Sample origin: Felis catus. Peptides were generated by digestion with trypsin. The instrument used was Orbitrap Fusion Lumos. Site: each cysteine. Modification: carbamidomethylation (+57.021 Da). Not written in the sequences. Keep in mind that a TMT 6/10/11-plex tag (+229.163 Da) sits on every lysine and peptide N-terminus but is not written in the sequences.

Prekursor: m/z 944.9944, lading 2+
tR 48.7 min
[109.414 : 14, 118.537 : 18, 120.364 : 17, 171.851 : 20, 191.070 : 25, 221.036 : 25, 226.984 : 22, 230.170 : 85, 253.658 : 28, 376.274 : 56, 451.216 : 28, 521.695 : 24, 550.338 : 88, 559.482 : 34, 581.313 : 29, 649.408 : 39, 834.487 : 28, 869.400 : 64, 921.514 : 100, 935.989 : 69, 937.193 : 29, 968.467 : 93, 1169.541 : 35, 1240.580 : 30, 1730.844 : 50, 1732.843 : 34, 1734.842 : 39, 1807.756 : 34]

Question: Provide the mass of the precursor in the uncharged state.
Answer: M = (m/z − 1.00728) × 2 = 1887.974 Da.

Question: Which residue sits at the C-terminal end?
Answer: Lysine, written K.

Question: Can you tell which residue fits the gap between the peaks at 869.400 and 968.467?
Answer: Observed difference: 99.067. Matching residue: valine (V). Residue mass: 99.068.

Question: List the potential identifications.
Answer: SYTCQVSNAVSSK
Confidence: firm

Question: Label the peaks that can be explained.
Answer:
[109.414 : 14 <?>, 118.537 : 18 <?>, 120.364 : 17 <?>, 171.851 : 20 <?>, 191.070 : 25 <?>, 221.036 : 25 <?>, 226.984 : 22 <?>, 230.170 : 85 <cleaved tag>, 253.658 : 28 <?>, 376.274 : 56 <y1>, 451.216 : 28 <?>, 521.695 : 24 <?>, 550.338 : 88 <y3>, 559.482 : 34 <?>, 581.313 : 29 <b3>, 649.408 : 39 <y4>, 834.487 : 28 <y6>, 869.400 : 64 <b5>, 921.514 : 100 <y7>, 935.989 : 69 <p-18^2+>, 937.193 : 29 <?>, 968.467 : 93 <b6>, 1169.541 : 35 <b8>, 1240.580 : 30 <b9>, 1730.844 : 50 <?>, 1732.843 : 34 <?>, 1734.842 : 39 <?>, 1807.756 : 34 <?>]

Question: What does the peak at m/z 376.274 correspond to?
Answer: m/z 376.274 is y1: the last residue (K), charge 1+.

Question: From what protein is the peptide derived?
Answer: Ig-like domain-containing protein (CD48, A0ABI7XTJ8), residues 188 to 200.

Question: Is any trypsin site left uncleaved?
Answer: No.

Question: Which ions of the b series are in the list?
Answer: b3, b5, b6, b8 and b9.